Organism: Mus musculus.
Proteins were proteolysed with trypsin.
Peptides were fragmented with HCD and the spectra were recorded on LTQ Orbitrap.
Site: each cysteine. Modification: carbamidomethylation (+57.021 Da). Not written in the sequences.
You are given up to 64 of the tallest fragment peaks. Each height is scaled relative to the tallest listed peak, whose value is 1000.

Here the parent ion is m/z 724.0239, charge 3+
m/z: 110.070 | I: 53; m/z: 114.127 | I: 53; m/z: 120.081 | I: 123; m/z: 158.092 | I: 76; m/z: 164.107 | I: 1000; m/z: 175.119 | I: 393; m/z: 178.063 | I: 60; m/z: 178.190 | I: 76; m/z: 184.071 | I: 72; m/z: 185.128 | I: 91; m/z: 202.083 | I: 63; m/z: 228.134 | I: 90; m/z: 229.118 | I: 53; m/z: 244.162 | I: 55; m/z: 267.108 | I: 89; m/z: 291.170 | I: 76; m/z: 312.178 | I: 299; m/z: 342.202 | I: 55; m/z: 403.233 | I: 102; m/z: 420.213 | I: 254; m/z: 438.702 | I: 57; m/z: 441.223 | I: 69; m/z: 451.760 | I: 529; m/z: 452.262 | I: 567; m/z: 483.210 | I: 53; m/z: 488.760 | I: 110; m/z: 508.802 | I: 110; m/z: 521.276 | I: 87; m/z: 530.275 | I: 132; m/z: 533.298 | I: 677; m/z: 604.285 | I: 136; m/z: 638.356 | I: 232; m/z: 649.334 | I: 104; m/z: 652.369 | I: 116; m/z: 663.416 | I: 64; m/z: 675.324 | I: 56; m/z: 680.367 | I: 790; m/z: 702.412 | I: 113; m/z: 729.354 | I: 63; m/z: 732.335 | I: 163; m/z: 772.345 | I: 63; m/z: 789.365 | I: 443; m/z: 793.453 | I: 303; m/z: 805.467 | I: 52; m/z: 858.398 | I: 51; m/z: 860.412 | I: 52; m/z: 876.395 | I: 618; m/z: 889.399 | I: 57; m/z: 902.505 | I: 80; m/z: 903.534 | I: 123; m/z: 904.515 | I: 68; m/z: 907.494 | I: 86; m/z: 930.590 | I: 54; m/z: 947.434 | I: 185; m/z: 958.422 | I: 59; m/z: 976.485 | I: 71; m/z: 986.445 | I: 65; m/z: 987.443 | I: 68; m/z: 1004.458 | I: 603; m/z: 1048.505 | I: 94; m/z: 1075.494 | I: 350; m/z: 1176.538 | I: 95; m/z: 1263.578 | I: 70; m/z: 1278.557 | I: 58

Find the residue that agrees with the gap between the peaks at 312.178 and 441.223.
For a gap of 129.045, the match is glutamate (E), with residue mass 129.043.

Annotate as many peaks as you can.
Imm-H = 110.070 | Imm-F = 120.081 | y1-NH3 = 158.092 | a1 = 164.107 | y1 = 175.119 | internal NS-H2O = 184.071 | internal NS = 202.083 | internal LN = 228.134 | internal VE = 229.118 | internal EH = 267.108 | b2 = 291.170 | y2 = 312.178 | internal VEL = 342.202 | b3 = 420.213 | y8++ = 438.702 | y3 = 441.223 | b4 = 533.298 | y4 = 604.285 | a5 = 652.369 | y5 = 675.324 | b5 = 680.367 | y7-NH3 = 772.345 | y7 = 789.365 | b6 = 793.453 | y8 = 876.395 | b7 = 907.494 | y9 = 947.434 | y10-H2O = 986.445 | y10-H2O isotope = 987.443 | y10 = 1004.458 | y11 = 1075.494 | y12 = 1176.538 | y13 = 1263.578

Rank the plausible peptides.
[Dimethyl]-YVELFLNSTAGASGGAYEHR
How sure: 90%

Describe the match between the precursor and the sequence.
Error in ppm: +0.4 (calculated m/z 724.0236).

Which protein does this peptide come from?
Heterogeneous nuclear ribonucleoprotein H (Hnrnph1, O35737), residues 356 to 375.

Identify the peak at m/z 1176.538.
Ion: y12. m/z: 1176.538. Corresponds to the last 12 residues (TAGASGGAYEHR), charge 1+.